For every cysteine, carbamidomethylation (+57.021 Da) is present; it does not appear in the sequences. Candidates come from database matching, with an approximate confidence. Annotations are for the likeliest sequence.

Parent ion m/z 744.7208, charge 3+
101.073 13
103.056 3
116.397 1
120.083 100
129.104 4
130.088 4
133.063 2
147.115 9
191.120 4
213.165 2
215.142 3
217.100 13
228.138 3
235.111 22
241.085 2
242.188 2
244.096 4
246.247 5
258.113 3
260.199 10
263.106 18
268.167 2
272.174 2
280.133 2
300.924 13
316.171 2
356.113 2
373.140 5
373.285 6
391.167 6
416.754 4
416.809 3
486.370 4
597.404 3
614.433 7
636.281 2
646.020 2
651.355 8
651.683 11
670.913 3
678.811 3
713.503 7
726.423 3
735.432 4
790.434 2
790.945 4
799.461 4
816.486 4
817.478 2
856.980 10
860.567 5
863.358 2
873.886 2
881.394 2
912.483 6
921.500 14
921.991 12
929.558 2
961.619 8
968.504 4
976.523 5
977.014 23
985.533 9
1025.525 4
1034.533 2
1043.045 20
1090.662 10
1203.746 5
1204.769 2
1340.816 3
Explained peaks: 147.115: y1, 260.199: y2, 373.285: y3, 486.370: y4, 614.433: y5, 713.503: y6, 860.567: y7, 961.619: y8, 1090.662: y9, 1203.746: y10, 1340.816: y11, 670.913: y11++, 735.432: y12++, 799.461: y13++, 856.980: y14++, 921.500: y15++, 985.533: y16++, 1043.045: y17++, 263.106: b2, 391.167: b3, 636.281: b10++, 873.886: b14++, 129.104: y1-H2O, 130.088: y1-NH3, 242.188: y2-H2O, 597.404: y5-NH3, 726.423: y12-H2O++, 790.945: y13-NH3++, 912.483: y15-H2O++, 976.523: y16-H2O++, 977.014: y16-NH3++, 1034.533: y17-NH3++, 235.111: a2, 228.138: int(VQ), 244.096: int(DQ), 258.113: int(QE), 373.140: int(DQE), 101.073: imm(Q), 120.083: imm(F)
ID: FDQEDQEHLETFVQLLLK
Est. probability: 0.99
Other contenders: none close
Formula: C101H154N24O33; Error: +13.2 ppm; Bond coverage: 17 of 17; From protein: GAF domain-containing protein (RAK27_16250, A0AAW9JTM6); Protein positions: 134-151; Species: Carnobacterium maltaromaticum

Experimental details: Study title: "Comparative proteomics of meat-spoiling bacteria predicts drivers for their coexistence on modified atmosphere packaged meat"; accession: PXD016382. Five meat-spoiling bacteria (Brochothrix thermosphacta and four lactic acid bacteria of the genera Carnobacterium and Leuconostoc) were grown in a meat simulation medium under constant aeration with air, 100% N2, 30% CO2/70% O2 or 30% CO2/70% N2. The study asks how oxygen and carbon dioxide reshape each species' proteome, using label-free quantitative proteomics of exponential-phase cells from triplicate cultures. Sample details: material: bacterial cells; medium: meat simulation medium; time: exponential growth phase. Protease used: trypsin. The spectra come from Q Exactive HF-X, and fragmentation was by HCD.